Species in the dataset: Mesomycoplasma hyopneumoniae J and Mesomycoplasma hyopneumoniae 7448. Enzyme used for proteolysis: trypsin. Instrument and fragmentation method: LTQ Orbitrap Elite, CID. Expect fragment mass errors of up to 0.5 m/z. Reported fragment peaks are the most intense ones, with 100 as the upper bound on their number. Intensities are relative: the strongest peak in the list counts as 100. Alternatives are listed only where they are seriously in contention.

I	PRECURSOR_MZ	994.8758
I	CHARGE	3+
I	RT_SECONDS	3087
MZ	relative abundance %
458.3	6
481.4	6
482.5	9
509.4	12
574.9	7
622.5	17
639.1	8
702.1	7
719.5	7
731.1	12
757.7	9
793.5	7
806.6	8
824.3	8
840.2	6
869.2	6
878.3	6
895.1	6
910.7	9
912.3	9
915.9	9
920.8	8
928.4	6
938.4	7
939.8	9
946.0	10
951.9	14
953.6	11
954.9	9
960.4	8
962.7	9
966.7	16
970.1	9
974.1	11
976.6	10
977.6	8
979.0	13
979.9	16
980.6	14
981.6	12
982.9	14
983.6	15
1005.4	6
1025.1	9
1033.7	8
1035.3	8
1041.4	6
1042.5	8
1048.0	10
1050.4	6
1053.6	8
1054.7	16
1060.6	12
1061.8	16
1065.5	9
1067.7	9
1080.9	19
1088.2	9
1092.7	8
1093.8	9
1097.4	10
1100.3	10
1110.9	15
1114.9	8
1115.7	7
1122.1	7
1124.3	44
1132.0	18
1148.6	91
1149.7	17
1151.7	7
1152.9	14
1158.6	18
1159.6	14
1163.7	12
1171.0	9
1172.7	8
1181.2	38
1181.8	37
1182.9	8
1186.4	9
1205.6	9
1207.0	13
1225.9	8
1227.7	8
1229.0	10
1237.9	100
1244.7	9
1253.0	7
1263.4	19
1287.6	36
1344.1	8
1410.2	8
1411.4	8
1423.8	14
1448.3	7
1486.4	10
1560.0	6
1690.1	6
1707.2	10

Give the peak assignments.
458.3: y(4), 806.6: y(7) +SFN, 980.6: y(9) +SS, 1148.6: y(11) +PA, 574.9: y(11)^2, 1423.8: y(13) +FK, 928.4: y(17)^2, 979.0: y(18)^2 +T, 1124.3: y(21)^2 +SFG, 1181.2: y(22)^2 +N, 1237.9: y(23)^2 +I, 1287.6: y(24)^2 +V, 1344.1: y(25)^2 +L, 509.4: b(5), 622.5: b(6) +I, 731.1: b(14)^2, 1560.0: b(15) +V, 966.7: b(18)^2 +FKP, 1263.4: b(24)^2, 1033.7: y(10)-18, 953.6: b(9)-17, 481.4: a(5), 1149.7: y(11) 13C

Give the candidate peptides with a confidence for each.
  [Gln->pyro-Glu]-QGKLVINSFGTFQGVFKPASSSFNPLTK: almost certain

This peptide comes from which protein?
Viral histone-like protein (himA, Q4AAR0, Mesomycoplasma hyopneumoniae), residues 45 to 72.

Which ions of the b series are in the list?
b5, b6, b14, b15, b18 and b24.

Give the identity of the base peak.
The identity of the m/z 1237.9 peak is y(23)^2: the last 23 residues (INSFGTFQGVFKPASSSFNPLTK), charge 2+.